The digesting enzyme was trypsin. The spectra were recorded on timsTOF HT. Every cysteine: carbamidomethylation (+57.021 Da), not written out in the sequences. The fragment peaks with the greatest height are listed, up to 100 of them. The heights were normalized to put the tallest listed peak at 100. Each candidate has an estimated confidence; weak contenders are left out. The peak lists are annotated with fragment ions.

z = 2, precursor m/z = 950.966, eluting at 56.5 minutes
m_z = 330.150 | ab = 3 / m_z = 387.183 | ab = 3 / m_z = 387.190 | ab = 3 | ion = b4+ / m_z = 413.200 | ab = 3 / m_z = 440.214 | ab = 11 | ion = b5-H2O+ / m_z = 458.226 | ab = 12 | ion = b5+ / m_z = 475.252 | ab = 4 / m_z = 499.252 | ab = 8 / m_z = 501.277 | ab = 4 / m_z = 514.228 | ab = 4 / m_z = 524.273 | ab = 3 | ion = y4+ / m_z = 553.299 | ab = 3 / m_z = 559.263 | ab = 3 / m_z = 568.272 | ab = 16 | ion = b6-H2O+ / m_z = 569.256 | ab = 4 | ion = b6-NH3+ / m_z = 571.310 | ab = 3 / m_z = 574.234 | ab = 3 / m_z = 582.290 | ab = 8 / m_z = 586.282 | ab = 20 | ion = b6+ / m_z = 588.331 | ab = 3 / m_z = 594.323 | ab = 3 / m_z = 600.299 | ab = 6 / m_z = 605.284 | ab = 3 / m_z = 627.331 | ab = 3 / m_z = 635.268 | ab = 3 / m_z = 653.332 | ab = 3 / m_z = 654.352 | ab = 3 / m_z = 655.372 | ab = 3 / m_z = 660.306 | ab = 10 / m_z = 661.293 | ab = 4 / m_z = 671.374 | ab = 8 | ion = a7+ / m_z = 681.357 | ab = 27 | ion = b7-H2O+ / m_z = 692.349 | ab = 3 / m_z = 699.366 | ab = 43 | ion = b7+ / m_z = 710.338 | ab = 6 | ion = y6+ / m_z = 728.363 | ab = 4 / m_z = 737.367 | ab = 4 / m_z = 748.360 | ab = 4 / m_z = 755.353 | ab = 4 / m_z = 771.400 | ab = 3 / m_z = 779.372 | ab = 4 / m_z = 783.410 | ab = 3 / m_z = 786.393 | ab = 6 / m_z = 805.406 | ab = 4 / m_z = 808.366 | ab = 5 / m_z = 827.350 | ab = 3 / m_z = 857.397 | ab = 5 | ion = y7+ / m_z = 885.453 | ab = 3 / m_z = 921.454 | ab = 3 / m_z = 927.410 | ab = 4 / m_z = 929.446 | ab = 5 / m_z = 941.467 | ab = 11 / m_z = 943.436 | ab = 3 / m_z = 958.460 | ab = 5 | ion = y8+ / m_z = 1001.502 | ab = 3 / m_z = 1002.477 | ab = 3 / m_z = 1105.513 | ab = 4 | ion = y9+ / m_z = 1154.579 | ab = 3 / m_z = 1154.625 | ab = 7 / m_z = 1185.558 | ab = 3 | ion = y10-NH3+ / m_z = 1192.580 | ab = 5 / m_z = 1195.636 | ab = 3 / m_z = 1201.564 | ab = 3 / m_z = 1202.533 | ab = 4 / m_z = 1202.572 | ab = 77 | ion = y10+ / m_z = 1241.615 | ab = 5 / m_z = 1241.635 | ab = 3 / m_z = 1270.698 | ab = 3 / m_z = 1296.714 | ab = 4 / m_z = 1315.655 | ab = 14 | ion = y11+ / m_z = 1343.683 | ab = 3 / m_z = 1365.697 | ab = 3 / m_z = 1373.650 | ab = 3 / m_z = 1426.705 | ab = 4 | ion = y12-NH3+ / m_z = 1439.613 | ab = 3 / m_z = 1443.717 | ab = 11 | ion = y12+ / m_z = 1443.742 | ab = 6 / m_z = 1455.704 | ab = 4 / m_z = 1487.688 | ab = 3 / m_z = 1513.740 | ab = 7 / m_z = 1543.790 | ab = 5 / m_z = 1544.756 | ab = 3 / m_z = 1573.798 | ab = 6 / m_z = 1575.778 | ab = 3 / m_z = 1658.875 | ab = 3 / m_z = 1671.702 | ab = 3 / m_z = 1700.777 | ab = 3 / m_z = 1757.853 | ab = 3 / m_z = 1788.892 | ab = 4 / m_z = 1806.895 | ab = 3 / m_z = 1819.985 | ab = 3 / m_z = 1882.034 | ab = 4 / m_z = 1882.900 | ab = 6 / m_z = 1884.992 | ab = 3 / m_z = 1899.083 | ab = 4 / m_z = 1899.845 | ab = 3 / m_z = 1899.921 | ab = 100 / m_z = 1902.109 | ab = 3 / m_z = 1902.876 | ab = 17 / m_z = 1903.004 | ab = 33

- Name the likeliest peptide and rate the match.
  TVDAAQLPFTFGEEFTK (high, 99%)

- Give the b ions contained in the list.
  b4, b5, b6 and b7.

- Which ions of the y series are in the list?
  y4, y6, y7, y8, y9, y10, y11 and y12.

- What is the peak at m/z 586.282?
  That's b6+ at m/z 586.282, in other words the first 6 residues (TVDAAQ), charge 1+.

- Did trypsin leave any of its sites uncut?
  There are none.